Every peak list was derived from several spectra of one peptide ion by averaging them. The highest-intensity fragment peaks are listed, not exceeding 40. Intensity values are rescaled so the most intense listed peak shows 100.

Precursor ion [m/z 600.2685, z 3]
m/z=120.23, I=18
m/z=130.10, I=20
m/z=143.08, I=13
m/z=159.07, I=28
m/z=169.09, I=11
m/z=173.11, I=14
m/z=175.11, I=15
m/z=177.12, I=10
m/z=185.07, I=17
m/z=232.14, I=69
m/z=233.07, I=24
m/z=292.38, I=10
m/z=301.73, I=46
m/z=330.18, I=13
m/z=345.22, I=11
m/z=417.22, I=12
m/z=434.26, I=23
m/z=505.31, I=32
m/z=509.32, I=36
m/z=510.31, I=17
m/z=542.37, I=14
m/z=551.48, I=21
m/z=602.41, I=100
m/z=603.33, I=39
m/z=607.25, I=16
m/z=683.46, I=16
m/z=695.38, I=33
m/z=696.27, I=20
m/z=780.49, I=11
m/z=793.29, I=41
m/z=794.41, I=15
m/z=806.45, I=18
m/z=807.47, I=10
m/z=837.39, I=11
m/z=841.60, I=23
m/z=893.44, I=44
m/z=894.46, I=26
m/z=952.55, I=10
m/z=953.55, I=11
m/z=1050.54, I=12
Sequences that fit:
1. S(+79.97)RPADWISGFPASDGR (confidence 99%)
PTMs: phosphorylation on S1 | Chemical formula: C75H112N23O27P | Intensity explained: 74%
Fragment ions:
m/z=120.23, I=18 = Imm-F
m/z=130.10, I=20 = n/a
m/z=143.08, I=13 = n/a
m/z=159.07, I=28 = Imm-W
m/z=169.09, I=11 = n/a
m/z=173.11, I=14 = n/a
m/z=175.11, I=15 = y1
m/z=177.12, I=10 = n/a
m/z=185.07, I=17 = n/a
m/z=232.14, I=69 = y2
m/z=233.07, I=24 = n/a
m/z=292.38, I=10 = n/a
m/z=301.73, I=46 = y6^2
m/z=330.18, I=13 = y3-NH3
m/z=345.22, I=11 = n/a
m/z=417.22, I=12 = y4-NH3
m/z=434.26, I=23 = y4
m/z=505.31, I=32 = y5
m/z=509.32, I=36 = b5-H3PO4
m/z=510.31, I=17 = n/a
m/z=542.37, I=14 = n/a
m/z=551.48, I=21 = n/a
m/z=602.41, I=100 = y6
m/z=603.33, I=39 = y6+i
m/z=607.25, I=16 = b5
m/z=683.46, I=16 = b12^2
m/z=695.38, I=33 = b6-H3PO4
m/z=696.27, I=20 = b6-H3PO4+i
m/z=780.49, I=11 = n/a
m/z=793.29, I=41 = b6
m/z=794.41, I=15 = b6+i
m/z=806.45, I=18 = y8
m/z=807.47, I=10 = y8+i
m/z=837.39, I=11 = n/a
m/z=841.60, I=23 = n/a
m/z=893.44, I=44 = y9
m/z=894.46, I=26 = y9+i
m/z=952.55, I=10 = b9-H3PO4
m/z=953.55, I=11 = n/a
m/z=1050.54, I=12 = b9

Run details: Sample organism: Zea mays. Fragmentation mode: HCD. Fragment tolerance: 0.5 m/z.